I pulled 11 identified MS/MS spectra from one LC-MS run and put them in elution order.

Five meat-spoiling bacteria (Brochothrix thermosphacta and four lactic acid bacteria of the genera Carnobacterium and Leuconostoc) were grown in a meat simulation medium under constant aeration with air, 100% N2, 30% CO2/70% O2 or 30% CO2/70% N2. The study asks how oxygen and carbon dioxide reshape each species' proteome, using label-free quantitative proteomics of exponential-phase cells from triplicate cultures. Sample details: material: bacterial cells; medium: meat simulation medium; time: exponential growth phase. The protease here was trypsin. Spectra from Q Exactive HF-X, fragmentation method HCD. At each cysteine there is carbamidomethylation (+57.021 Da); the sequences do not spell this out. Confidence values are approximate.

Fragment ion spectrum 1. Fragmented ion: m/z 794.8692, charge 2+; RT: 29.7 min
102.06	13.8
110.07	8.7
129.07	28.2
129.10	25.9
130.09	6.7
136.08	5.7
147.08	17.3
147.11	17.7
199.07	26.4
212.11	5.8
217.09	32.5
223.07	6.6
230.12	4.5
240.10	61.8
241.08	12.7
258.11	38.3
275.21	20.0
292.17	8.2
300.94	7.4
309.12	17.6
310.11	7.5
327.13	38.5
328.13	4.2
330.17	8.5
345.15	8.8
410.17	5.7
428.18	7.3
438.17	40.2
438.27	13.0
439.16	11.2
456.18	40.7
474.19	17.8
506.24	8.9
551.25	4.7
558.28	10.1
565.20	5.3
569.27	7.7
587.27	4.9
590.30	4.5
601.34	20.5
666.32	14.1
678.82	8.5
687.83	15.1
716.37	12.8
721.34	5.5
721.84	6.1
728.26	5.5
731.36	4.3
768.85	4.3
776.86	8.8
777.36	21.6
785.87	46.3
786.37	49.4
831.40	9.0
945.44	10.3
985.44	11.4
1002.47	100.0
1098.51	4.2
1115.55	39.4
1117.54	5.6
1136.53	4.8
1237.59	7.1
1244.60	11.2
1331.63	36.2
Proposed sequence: EQSEIGNDDYYKK [secure, 99%]
Error: +11.7 ppm
Assignments:
102.06	a1
129.10	y1-H2O
130.09	y1-NH3
136.08	Y immonium
147.11	y1
199.07	internal-SE-H2O
217.09	internal-SE
230.12	a2
240.10	b2-H2O
241.08	b2-NH3
258.11	b2
275.21	y2
292.17	internal-YK
327.13	b3-H2O
330.17	internal-SEI
345.15	b3
438.27	y3
456.18	b4-H2O
474.19	b4
558.28	y9++
569.27	b5-H2O
587.27	b5
601.34	y4
666.32	y11++
716.37	y5
721.34	y12-H2O++
721.84	y12-NH3++
785.87	prec-H2O++
786.37	prec-NH3++
831.40	y6
945.44	y7
985.44	y8-NH3
1002.47	y8
1098.51	y9-NH3
1115.55	y9
1244.60	y10
1331.63	y11

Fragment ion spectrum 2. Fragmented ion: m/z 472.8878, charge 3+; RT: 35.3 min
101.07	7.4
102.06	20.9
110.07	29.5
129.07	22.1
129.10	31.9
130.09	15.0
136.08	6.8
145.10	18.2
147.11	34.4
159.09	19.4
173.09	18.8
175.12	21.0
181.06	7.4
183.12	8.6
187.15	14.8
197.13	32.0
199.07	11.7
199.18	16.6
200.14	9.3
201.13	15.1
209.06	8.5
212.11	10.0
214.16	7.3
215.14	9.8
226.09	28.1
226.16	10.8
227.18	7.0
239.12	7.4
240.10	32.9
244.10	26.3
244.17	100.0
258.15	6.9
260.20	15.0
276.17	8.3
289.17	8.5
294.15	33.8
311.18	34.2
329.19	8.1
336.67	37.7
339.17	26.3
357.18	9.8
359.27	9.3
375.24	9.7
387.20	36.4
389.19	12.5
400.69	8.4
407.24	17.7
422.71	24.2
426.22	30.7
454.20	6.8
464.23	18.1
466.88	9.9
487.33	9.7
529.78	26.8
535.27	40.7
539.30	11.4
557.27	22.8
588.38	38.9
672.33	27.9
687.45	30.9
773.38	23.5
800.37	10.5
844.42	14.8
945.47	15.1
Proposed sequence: QLNCTGWMHNR [secure, 99%]
Error: +16.1 ppm
Assignments:
101.07	a1
110.07	H immonium
159.09	W immonium
175.12	y1
214.16	a2
289.17	y2
339.17	b3-NH3
400.69	y6++
426.22	y3
466.88	prec-H2O+++
557.27	y4
800.37	y6
Likely co-fragmented peptide: ENIITATHCVTR, 3+, precursor 472.25. Ions: b2 244.10, y2 276.17, b3 357.18, y3 375.24, y4 535.27, y5 672.33, y6 773.38, y7 844.42, y8 945.47

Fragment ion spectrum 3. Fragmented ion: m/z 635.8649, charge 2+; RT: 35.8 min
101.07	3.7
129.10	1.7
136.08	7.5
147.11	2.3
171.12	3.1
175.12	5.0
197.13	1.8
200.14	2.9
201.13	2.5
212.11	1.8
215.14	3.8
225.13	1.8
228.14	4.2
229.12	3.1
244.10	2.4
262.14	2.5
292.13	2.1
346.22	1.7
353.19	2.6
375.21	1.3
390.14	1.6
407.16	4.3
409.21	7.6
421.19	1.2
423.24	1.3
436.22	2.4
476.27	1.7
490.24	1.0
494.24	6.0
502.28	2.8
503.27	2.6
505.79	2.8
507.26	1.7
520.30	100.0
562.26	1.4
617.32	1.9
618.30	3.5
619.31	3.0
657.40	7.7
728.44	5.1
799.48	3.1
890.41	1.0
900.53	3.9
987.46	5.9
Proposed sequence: ELQTAAPTLAQK [probable, 90%]
Error: +17.6 ppm; Source protein: Pyruvate dehydrogenase E1 component subunit alpha (pdhA, A0A1D2LH44); Species: Brochothrix thermosphacta
Assignments:
101.07	Q immonium
129.10	y1-H2O
147.11	y1
215.14	a2
225.13	b2-H2O
346.22	y3
353.19	b3-H2O
505.79	y10-H2O++
657.40	y6
728.44	y7
799.48	y8
900.53	y9

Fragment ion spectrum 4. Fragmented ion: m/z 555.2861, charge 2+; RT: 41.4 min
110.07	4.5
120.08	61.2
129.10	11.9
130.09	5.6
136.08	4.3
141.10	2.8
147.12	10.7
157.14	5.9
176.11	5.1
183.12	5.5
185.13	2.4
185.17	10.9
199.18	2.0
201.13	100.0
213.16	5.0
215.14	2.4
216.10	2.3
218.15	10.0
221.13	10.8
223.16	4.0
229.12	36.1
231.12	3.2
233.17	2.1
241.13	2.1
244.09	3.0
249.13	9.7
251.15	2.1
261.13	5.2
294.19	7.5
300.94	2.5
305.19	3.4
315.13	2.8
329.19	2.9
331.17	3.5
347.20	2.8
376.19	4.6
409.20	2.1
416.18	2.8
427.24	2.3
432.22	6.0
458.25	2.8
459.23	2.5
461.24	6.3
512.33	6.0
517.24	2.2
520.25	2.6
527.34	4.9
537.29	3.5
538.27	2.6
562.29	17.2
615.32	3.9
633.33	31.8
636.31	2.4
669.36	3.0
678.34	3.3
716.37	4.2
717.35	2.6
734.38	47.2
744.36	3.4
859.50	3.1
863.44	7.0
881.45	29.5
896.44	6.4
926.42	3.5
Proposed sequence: DLFTATNEAK [secure, 99%]
Error: +15.8 ppm; Source protein: UvrABC system protein A (uvrA, A0A2X0SCH9); Species: Brochothrix thermosphacta
Assignments:
120.08	F immonium
129.10	y1-H2O
130.09	y1-NH3
147.12	y1
201.13	a2
216.10	internal-TN
218.15	y2
221.13	internal-FT-CO
229.12	b2
231.12	internal-FT-H2O
244.09	internal-NE
249.13	internal-FT
315.13	internal-NEA
329.19	y3-H2O
347.20	y3
376.19	b3
416.18	internal-ATNE
432.22	y8-H2O++
459.23	b4-H2O
461.24	y4
562.29	y5
615.32	y6-H2O
633.33	y6
716.37	y7-H2O
717.35	y7-NH3
734.38	y7
863.44	y8-H2O
881.45	y8

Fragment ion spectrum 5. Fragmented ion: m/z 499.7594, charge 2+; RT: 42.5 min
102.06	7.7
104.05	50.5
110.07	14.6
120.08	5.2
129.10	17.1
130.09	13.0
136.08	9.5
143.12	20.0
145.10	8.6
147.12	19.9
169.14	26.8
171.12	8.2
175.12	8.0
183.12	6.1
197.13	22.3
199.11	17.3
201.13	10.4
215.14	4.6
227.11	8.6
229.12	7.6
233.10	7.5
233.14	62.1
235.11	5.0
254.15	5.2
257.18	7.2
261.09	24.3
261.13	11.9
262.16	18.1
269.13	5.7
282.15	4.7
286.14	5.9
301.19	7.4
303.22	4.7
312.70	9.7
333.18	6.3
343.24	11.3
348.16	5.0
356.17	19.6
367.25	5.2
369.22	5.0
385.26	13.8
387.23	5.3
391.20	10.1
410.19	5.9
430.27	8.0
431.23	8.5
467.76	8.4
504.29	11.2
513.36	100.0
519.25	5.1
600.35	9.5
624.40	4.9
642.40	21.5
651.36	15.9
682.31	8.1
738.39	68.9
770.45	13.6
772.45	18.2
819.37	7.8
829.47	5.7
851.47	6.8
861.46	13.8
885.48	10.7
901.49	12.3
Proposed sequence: M[+15.9949]ISFIESR [secure, 99%]
Error: +14.0 ppm; Source protein: Global transcriptional regulator CodY (codY, A0A1D2KW56); Species: Brochothrix thermosphacta
Assignments:
102.06	E immonium
104.05	M immonium
120.08	F immonium
175.12	y1
197.13	b2-CH4SO
233.14	a2
261.13	b2
262.16	y2
348.16	b3
391.20	y3
467.76	prec-CH4SO++
504.29	y4
651.36	y5
738.39	y6
851.47	y7

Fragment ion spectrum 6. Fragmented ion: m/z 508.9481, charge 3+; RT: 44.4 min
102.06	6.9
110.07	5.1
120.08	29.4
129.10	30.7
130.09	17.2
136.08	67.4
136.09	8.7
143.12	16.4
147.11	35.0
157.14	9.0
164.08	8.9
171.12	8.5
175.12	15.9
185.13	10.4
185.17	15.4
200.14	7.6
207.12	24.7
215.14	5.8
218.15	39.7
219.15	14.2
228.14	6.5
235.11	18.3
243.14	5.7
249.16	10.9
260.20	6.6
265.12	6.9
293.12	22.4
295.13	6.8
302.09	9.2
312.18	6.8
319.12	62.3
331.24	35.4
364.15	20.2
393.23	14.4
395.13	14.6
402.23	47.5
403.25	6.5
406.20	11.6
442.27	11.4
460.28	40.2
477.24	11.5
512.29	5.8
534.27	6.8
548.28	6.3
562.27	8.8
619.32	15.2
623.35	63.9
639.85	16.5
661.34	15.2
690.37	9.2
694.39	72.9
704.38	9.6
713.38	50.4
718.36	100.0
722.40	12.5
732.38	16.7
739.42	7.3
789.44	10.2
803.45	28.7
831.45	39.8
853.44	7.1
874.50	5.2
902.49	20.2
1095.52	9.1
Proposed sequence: VFREEGLAYELAK [secure, 99%]
Error: +15.8 ppm; Source protein: Arginine--tRNA ligase (argS, A0A2X0RJB0); Species: Brochothrix thermosphacta
Assignments:
102.06	E immonium
120.08	F immonium
129.10	y1-H2O
130.09	y1-NH3
136.08	Y immonium
143.12	internal-GL-CO
147.11	y1
157.14	internal-LA-CO
171.12	internal-GL
185.13	internal-LA
200.14	y2-H2O
207.12	internal-AY-CO
215.14	internal-EL-CO
218.15	y2
219.15	a2
235.11	internal-AY
243.14	internal-EL
265.12	internal-YE-CO
293.12	internal-YE
312.18	y5++
331.24	y3
364.15	internal-AYE
403.25	b3
406.20	internal-YEL
442.27	y4-H2O
460.28	y4
477.24	internal-LAYE
562.27	internal-FREE
623.35	y5
639.85	y11++
661.34	b5
690.37	a6
694.39	y6
704.38	y12-H2O++
713.38	y12++
718.36	b6
803.45	a7
831.45	b7
874.50	a8
902.49	b8

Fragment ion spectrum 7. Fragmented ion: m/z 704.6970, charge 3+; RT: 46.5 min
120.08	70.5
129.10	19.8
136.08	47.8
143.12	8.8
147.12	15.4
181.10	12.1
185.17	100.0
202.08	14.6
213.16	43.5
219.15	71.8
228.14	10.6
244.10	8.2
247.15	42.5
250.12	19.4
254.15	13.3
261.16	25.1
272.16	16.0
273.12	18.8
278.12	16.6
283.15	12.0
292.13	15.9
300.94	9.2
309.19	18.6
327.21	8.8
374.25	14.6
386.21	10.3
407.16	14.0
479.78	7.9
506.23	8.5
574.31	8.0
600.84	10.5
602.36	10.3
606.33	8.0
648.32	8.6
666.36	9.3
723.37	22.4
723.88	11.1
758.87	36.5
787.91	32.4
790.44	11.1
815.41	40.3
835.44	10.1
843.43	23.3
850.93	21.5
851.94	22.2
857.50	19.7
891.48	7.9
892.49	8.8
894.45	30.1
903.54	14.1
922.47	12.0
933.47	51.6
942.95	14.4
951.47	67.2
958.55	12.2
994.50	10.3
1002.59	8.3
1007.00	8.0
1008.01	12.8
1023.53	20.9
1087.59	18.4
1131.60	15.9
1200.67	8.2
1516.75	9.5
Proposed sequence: VFYQENMIETPLRENTK [secure, 99%]
Error: +15.8 ppm; Source protein: DNA-directed RNA polymerase subunit epsilon (rnpZA, A0A1D2KQ32); Species: Brochothrix thermosphacta
Assignments:
120.08	F immonium
129.10	y1-H2O
136.08	Y immonium
147.12	y1
219.15	a2
247.15	b2
479.78	y8++
600.84	y10++
666.36	y11++
787.91	y13++
843.43	y14-NH3++
851.94	y14++
857.50	y7
933.47	y15++
958.55	y8
1007.00	y16++
1087.59	y9
1200.67	y10
Likely co-fragmented peptide: VLNSAIANAEHNYDLDINK, 3+, precursor 705.37. Ions: b2 213.16, y2 261.16, b3 327.21, y3 374.25, y5 602.36, y8 994.50

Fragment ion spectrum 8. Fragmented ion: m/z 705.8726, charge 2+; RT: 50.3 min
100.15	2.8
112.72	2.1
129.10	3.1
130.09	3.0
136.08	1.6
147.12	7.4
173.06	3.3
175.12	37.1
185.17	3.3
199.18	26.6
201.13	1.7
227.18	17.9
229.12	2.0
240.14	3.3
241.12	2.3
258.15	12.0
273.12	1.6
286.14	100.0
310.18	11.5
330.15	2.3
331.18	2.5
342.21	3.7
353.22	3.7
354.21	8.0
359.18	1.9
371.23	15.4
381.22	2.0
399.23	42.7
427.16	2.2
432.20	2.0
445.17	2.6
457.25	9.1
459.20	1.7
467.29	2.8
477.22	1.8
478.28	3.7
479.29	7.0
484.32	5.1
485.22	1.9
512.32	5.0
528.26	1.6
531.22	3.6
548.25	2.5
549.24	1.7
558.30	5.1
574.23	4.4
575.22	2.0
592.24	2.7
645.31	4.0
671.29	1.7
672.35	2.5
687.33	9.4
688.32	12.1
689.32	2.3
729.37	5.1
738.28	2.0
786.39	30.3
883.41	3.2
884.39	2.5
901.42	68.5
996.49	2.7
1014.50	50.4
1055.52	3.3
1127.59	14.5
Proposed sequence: LIEPTDGDIYFK [probable, 90%]
Error: +16.2 ppm; Source protein: Carnitine transport ATP-binding protein OpuCA (opuCA, A0A1D2LR35); Species: Brochothrix thermosphacta
Assignments:
129.10	y1-H2O
130.09	y1-NH3
136.08	Y immonium
147.12	y1
199.18	a2
227.18	b2
457.25	y3
528.26	y9++
1055.52	y9

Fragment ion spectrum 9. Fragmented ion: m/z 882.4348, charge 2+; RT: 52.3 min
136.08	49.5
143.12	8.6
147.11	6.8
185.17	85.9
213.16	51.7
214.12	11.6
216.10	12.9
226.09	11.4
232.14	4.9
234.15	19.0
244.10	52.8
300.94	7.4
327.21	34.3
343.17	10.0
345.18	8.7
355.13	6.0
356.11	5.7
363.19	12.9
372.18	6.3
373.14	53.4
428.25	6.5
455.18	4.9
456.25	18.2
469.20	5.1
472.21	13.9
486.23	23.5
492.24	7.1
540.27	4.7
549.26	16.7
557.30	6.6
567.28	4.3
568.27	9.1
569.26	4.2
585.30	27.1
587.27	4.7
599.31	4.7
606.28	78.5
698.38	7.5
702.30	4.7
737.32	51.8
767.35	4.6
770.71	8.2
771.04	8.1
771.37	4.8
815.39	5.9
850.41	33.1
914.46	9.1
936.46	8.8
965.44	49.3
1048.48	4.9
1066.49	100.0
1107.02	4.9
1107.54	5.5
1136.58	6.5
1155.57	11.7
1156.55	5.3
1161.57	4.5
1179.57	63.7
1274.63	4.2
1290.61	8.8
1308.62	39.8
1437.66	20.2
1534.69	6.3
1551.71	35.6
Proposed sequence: IVNEELTDLMGGEESK [secure, 99%]
Error: +14.5 ppm; Source protein: Signal recognition particle protein (ffh, A0A1D2K7G6); Species: Brochothrix thermosphacta
Assignments:
147.11	y1
185.17	a2
213.16	b2
214.12	internal-VN
216.10	internal-NE-CO
226.09	internal-NE-H2O
234.15	y2
244.10	internal-NE
327.21	b3
343.17	internal-VNE
345.18	y3-H2O
355.13	internal-NEE-H2O
363.19	y3
372.18	internal-EEL
373.14	internal-NEE
428.25	a4
456.25	b4
472.21	internal-VNEE
486.23	internal-NEEL
492.24	y4
549.26	y5
557.30	a5
567.28	b5-H2O
568.27	b5-NH3
585.30	b5
606.28	y6
698.38	b6
737.32	y7
767.35	y14-H2O++
850.41	y8
914.46	b8
965.44	y9
1048.48	y10-H2O
1066.49	y10
1161.57	y11-H2O
1179.57	y11
1290.61	y12-H2O
1308.62	y12
1437.66	y13
1534.69	y14-NH3
1551.71	y14

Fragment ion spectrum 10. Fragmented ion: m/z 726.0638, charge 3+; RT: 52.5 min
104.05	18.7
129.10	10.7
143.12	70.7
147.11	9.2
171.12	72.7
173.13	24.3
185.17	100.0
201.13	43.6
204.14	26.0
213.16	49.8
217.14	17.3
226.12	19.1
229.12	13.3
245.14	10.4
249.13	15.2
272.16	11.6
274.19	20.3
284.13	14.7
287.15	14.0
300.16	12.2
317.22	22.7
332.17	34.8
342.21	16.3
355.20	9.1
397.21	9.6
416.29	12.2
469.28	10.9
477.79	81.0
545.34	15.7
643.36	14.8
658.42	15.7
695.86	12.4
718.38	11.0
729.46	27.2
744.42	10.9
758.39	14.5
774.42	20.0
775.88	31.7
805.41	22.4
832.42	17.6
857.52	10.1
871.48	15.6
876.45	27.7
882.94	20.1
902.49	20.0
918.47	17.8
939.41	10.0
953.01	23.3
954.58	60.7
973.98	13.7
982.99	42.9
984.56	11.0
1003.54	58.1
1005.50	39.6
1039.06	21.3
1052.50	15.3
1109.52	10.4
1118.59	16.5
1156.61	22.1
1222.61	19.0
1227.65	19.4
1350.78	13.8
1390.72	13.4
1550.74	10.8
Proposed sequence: VATTGQMHGPELPQAIEVLGK [secure, 99%]
Error: +15.5 ppm; Source protein: Glutamate--tRNA ligase (gltX, A0A1D2LJ95); Species: Brochothrix thermosphacta
Assignments:
104.05	M immonium
129.10	y1-H2O
143.12	a2
147.11	y1
171.12	b2
185.17	internal-VL-CO
204.14	y2
213.16	internal-VL
226.12	internal-PQ
229.12	internal-EV
272.16	b3
284.13	internal-GPE
317.22	y3
342.21	internal-IEV
355.20	b4-H2O
397.21	internal-GPEL
416.29	y4
469.28	y9-NH3++
477.79	y9++
545.34	y5
658.42	y6
729.46	y7
744.42	y14++
857.52	y8
902.49	y17++
953.01	y18++
954.58	y9
1003.54	y19++
1039.06	y20++
1109.52	b11
1222.61	b12
1350.78	y13
Likely co-fragmented peptide: SLMIEASSIEDVR, 2+, precursor 725.38. Ions: b2 201.13, y2 274.19, b3 332.17, y6 718.38, y7 805.41, y8 876.45, y9 1005.50, y10 1118.59

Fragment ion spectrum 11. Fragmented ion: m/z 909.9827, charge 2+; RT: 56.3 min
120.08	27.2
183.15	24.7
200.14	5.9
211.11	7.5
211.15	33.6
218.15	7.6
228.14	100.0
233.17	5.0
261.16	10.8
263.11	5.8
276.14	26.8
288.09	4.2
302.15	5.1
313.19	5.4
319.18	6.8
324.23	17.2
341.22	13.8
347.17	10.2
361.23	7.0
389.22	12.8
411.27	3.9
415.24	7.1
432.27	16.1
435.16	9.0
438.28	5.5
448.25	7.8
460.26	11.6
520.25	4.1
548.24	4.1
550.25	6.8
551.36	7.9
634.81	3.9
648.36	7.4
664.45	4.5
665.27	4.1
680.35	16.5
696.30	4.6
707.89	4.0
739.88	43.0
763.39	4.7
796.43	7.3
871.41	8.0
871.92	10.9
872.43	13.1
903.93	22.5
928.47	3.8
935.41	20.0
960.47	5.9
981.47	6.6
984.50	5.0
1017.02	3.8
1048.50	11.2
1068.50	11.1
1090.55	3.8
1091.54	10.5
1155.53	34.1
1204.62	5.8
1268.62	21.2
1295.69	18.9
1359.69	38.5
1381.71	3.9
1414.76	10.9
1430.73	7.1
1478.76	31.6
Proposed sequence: GAFLAPTLLGNVDNNM[+15.9949]R [probable, 90%]
Error: +22.8 ppm; Source protein: Putative aldehyde dehydrogenase AldA (BTBSAS_90104, A0A1D2JTI4); Species: Brochothrix thermosphacta
Assignments:
120.08	F immonium
276.14	b3
361.23	a4
389.22	b4
432.27	a5
460.26	b5
550.25	y4
665.27	y5
680.35	y12++
871.41	y8-CH4SO
935.41	y8
984.50	y9-CH4SO
1048.50	y9
1295.69	y12-CH4SO
1359.69	y12
1430.73	y13